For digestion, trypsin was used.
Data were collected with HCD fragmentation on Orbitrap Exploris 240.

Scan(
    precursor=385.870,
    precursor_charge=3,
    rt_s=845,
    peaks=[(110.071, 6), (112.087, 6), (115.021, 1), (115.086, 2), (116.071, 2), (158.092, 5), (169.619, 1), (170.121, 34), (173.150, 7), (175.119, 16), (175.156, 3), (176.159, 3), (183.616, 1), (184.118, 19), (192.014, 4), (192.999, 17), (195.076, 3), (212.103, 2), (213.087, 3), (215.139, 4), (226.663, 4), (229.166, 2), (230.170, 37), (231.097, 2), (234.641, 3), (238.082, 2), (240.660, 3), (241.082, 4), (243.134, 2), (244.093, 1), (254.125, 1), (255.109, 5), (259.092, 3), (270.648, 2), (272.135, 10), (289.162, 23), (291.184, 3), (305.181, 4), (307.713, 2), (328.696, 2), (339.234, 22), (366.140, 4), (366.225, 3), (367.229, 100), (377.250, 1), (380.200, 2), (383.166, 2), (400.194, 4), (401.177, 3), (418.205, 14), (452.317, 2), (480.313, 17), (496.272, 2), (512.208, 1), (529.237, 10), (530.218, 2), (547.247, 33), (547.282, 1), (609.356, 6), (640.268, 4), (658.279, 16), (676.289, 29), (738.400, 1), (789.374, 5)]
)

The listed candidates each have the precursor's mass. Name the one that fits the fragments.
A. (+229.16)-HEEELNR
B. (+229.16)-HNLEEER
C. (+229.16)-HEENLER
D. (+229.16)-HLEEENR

D
Matching the b and y ions to the spectrum gives 6 for A, 4 for B, 5 for C and 13 for D.

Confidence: 99%
Assigned peaks:
110.071 Imm-H
112.087 Imm-R-17
158.092 y(1)-17
175.119 y(1)
184.118 b(1)(2+)
215.139 internal-LE-28
230.170 intact tag
231.097 internal-EE-28
240.660 b(2)(2+)
241.082 internal-EE-18
243.134 internal-LE
244.093 internal-EN
259.092 internal-EE
272.135 y(2)-17
289.162 y(2)
305.181 b(3)(2+)
339.234 a(1)
367.229 b(1)
400.194 y(3)-18
401.177 y(3)-17
418.205 y(3)
452.317 a(2)
480.313 b(2)
529.237 y(4)-18
530.218 y(4)-17
547.247 y(4)
609.356 b(3)
658.279 y(5)-18
676.289 y(5)
738.400 b(4)
789.374 y(6)